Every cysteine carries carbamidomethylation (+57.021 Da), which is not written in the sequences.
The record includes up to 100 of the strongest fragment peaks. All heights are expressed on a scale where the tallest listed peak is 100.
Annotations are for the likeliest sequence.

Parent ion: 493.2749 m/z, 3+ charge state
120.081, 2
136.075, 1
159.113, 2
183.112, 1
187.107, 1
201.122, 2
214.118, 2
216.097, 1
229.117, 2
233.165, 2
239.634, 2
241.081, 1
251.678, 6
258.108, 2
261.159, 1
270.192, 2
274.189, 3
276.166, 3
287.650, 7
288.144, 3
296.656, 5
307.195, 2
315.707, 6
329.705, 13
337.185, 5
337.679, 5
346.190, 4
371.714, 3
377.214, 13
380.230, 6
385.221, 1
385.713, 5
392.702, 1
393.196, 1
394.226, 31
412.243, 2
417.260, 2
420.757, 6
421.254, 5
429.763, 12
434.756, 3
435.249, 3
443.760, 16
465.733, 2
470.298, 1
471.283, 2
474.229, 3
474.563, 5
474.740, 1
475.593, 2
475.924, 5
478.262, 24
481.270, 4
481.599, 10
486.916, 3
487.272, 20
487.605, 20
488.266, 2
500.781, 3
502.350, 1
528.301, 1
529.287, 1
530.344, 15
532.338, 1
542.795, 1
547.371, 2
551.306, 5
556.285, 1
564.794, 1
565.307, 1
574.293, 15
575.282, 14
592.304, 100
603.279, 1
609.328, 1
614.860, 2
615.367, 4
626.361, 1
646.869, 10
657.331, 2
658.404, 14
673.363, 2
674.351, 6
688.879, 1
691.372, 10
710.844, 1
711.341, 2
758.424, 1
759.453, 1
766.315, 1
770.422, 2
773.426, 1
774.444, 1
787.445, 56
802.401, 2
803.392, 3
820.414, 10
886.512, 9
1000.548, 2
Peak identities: {"y_2+": 276.166, "y_3+": 377.214, "y_4+": 478.262, "y_4++": 239.634, "y_5+": 592.304, "y_5++": 296.656, "y_6+": 691.372, "y_6++": 346.190, "y_7+": 820.414, "y_8++": 474.740, "b_2+": 270.192, "b_3+": 417.260, "b_4+": 530.344, "b_5+": 658.404, "b_5++": 329.705, "b_6+": 787.445, "b_6++": 394.226, "b_7+": 886.512, "b_7++": 443.760, "b_8+": 1000.548, "b_8++": 500.781, "b_9++": 551.306, "y_5-H2O+": 574.293, "y_5-NH3+": 575.282, "y_5-H2O++": 287.650, "y_5-NH3++": 288.144, "y_6-H2O+": 673.363, "y_6-NH3+": 674.351, "y_6-H2O++": 337.185, "y_6-NH3++": 337.679, "y_7-H2O+": 802.401, "y_7-NH3+": 803.392, "y_8-H2O++": 465.733, "b_6-NH3+": 770.422, "b_6-H2O++": 385.221, "b_6-NH3++": 385.713, "b_7-H2O++": 434.756, "b_7-NH3++": 435.249, "b_9-NH3++": 542.795, "a_4+": 502.350, "a_6+": 759.453, "p-H2O+++": 487.272, "int. EV-CO": 201.122, "int. VN": 214.118, "int. NT": 216.097, "int. EV": 229.117, "int. FI-CO": 233.165, "int. QE": 258.108, "int. FI": 261.159, "imm(F)": 120.081, "p-H2O+++ M+1": 487.605}
Peptide call: LRFIQEVNTTTR
Chance of being right: 0.99
Modified residues: none
Molecular formula: C64H108N20O20
Backbone bonds with an ion: 9 of 11
Observed mass: 1476.803 Da
Stretches of unproven order: L1-R2, T11-R12

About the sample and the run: Recorded for this sample: run type: standard. Ion dissociation was performed by HCD. Material: synthetic peptides.